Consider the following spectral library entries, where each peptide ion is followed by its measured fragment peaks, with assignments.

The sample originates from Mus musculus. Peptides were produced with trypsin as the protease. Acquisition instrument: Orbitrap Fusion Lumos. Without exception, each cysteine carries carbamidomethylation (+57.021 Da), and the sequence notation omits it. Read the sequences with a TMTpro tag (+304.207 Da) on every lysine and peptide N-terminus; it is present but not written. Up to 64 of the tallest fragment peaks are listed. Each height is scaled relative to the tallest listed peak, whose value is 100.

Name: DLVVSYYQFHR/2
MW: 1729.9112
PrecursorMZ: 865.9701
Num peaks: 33
102.617 13
104.873 12
110.072 100 Imm-H
112.717 15
120.082 28 Imm-F
136.077 30 Imm-Y
172.665 16
175.120 83 y_1
230.171 48
252.150 17
295.151 27 y_2-NH3
305.216 32 cleaved tag
323.226 40
388.287 21
413.201 14
420.244 70 b_1
438.030 14
442.223 19 y_3-NH3
451.318 21
477.985 13
533.330 38 b_2
548.374 25
632.397 30 b_3
731.460 19 b_4
818.497 21 b_5
963.531 17
1000.471 41 y_7
1311.687 87 y_10
1501.809 17
1558.793 32
1569.802 21
1574.803 58
1575.814 98
Conf.: 0.99

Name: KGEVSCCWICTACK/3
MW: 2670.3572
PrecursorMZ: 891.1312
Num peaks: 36
107.133 16
110.072 19
159.093 39 Imm-W
230.173 100
305.216 63 cleaved tag
348.265 16
385.735 15
388.291 45
404.285 26
451.249 18
451.321 79 y_1
460.210 17
462.299 30 b_3++
503.356 29
522.726 20
555.850 18
565.380 17
582.406 19
611.356 52 y_2
635.359 20 b_6++
635.873 22
669.870 51
675.436 28
682.389 46 y_3
701.380 70
715.382 76 b_7++
762.916 21
783.446 36 y_4
790.470 30
794.419 59
809.433 21
873.490 18
943.478 57 y_5
1114.957 18
1160.217 21
1277.536 23
Conf.: 0.99

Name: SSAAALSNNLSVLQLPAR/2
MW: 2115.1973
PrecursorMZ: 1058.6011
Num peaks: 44
110.072 24
112.087 19 Imm-R-NH3
138.056 54
145.963 17
158.094 20 y_1-NH3
174.153 19
175.120 48 y_1
204.088 22
230.172 86
275.865 17
305.216 49 cleaved tag
323.226 20
326.183 24 y_3-NH3
343.210 44 y_3
392.249 50 b_1
433.275 96
451.321 18
456.296 28 y_4
479.280 38 b_2
522.325 23 a_3
546.366 29
550.315 46 b_3
621.354 68 b_4
625.411 18
659.444 47
692.390 100 b_5
697.431 23 y_6
805.484 41 b_6
884.545 28
1001.103 20
1050.602 26
1111.674 21
1142.622 32
1160.003 23
1225.722 23
1311.745 42 y_12
1312.764 53
1425.849 25
1496.861 26
1567.925 29
1945.025 22
1956.060 35
1961.083 59
1962.087 82
Conf.: 0.90

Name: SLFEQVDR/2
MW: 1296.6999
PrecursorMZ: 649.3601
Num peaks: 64
101.072 9 Imm-Q
102.056 6 Imm-E
110.072 27
112.088 8 Imm-R-NH3
116.071 8
120.081 27 Imm-F
136.077 5
158.093 14 y_1-NH3
175.120 97 y_1
200.141 3
212.105 4
228.133 4
230.172 23
240.100 6
258.111 4
261.162 8
273.121 12 y_2-NH3
277.120 6
290.149 4 y_2
294.147 3
305.216 18 cleaved tag
323.226 9
376.251 5
389.215 6 y_3
390.309 3
392.250 14 b_1
405.180 8 internal FEQ
418.302 5
451.323 10
477.340 5 a_2
499.264 5 y_4-H2O
499.345 4
500.246 4 y_4-NH3
505.333 23 b_2
517.275 23 y_4
518.271 6
579.356 5
624.405 4 a_3
627.324 3
646.321 5 y_5
652.401 20 b_3
736.363 4
753.454 3 a_4
781.444 21 b_4
793.393 7 y_6
798.473 3
906.483 11 y_7
909.507 11 b_5
967.476 5
968.489 8
969.480 5
993.519 6
1050.537 5
1068.554 5
1107.565 4
1119.539 4
1123.580 9 b_7
1124.585 13 b_7 isotope
1125.577 25
1136.571 28
1137.589 5
1141.591 61
1142.593 100
1169.591 4
Conf.: 0.99

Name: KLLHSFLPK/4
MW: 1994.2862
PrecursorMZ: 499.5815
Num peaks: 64
110.072 64 Imm-H
120.081 16 Imm-F
179.093 3
201.125 2
207.088 3 internal HS-H2O
207.114 4 internal SF-CO
225.099 3 internal HS
230.171 8
235.109 2 internal SF
274.691 13 y_2++
305.216 6 cleaved tag
319.211 2
326.163 1
352.924 2
358.256 4
367.254 1
367.589 12 b_4+++
369.264 9 b_1++
381.264 6
386.599 1
386.933 2
387.266 9
388.290 5
390.261 2
390.595 25
392.253 1
393.258 1
394.256 1
396.598 12 b_5+++
411.807 3
425.308 5
425.806 31 b_2++
430.287 5
434.313 2
451.322 27 y_1
468.349 10
473.821 1
481.848 10
482.348 100 b_3++
507.323 2
508.334 2
516.330 1
522.357 2
536.882 4
547.373 3
548.375 49 y_2
550.373 1
550.877 12 b_4++
564.402 1
576.877 2
580.399 4
585.387 6 b_5-H2O++
594.393 5 b_5++
653.933 2
661.461 3 y_3
667.924 2 b_6++
694.489 1
695.491 2
780.577 2
807.566 3
808.563 4
945.629 1
946.631 2
1032.648 2
Conf.: 0.99